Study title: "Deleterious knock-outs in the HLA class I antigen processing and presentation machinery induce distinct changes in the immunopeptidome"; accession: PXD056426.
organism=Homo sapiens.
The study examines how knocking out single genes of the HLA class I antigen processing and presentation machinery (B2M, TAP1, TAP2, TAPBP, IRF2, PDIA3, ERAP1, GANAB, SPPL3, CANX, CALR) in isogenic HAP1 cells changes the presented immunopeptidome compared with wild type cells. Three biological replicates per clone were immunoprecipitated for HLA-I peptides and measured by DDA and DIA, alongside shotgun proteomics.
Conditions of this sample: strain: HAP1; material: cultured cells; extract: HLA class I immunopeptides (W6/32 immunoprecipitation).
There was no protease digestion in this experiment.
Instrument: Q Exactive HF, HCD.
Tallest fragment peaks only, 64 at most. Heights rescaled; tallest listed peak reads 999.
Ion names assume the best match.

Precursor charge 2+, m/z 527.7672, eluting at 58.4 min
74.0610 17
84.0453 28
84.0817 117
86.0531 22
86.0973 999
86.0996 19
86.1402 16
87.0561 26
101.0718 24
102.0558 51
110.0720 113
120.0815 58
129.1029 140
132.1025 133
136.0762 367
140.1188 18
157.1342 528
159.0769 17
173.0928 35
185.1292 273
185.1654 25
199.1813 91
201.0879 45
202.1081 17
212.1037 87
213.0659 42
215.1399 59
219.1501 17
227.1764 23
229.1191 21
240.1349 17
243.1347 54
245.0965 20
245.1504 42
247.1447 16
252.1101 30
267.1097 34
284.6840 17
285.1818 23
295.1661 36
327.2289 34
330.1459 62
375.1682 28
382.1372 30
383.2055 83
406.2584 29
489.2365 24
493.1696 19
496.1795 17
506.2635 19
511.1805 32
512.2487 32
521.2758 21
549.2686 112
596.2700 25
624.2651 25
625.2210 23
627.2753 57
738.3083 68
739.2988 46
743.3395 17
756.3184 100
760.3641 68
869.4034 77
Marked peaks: y1 +L at 132.1025, y2 +Y at 295.1661, y4 +PN at 506.2635, b5 at 549.2686, b7 +PN at 760.3641, y4-NH3 at 489.2365, b2-H2O at 240.1349, b7-NH3 at 743.3395, a5 at 521.2758, YPN internal at 375.1682, imm. E-H2O at 84.0453, imm. K-NH3 at 84.0817, imm. L/I at 86.0973, imm. N at 87.0561, imm. E at 102.0558, imm. Y at 136.0762
Best hit: KEAGYPNYL
ID confidence: good, 90%
Other contenders: none
Modified residues: none
Precursor mass error: +6.4 ppm
Matched intensity: 43%
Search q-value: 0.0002
From protein: Mis18-binding protein 1 (MIS18BP1, Q6P0N0)
Order not shown by the fragments: K1-Y5, P6-N7